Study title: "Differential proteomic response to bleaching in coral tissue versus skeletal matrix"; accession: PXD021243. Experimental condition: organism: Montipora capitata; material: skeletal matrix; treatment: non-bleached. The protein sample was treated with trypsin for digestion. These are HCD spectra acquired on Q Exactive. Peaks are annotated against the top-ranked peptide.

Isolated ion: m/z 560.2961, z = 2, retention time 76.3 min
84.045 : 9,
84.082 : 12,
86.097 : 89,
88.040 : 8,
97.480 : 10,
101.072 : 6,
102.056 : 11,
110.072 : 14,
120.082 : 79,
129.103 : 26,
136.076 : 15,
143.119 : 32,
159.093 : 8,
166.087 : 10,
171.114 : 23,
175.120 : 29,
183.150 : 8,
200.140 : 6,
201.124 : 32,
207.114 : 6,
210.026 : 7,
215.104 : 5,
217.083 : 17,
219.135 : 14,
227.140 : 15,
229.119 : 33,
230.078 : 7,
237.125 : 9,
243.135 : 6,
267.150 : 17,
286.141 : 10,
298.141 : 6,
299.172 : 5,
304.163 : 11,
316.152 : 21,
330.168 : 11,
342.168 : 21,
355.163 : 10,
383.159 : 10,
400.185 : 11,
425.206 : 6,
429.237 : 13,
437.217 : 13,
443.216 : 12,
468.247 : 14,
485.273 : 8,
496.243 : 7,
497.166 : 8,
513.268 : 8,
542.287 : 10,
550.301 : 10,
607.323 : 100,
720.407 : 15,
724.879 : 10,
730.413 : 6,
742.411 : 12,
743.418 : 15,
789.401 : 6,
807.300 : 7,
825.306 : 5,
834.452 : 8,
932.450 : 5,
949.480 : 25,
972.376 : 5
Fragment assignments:
175.120: y1
437.217: y3
550.301: y4
607.323: y5
304.163: y5++
720.407: y6
834.452: y7
949.480: y8
171.114: b2
286.141: b3
400.185: b4
513.268: b5
932.450: y8-NH3
383.159: b4-NH3
496.243: b5-NH3
143.119: a2
485.273: a5
201.124: int. LD-CO
229.119: int. LD
230.078: int. DN
86.097: Imm-L/I
88.040: Imm-D
120.082: Imm-F
Peptide: GLDNIGIFDR (confidence 99%)
Modified residues: none
Chemical formula: C49H78N14O16
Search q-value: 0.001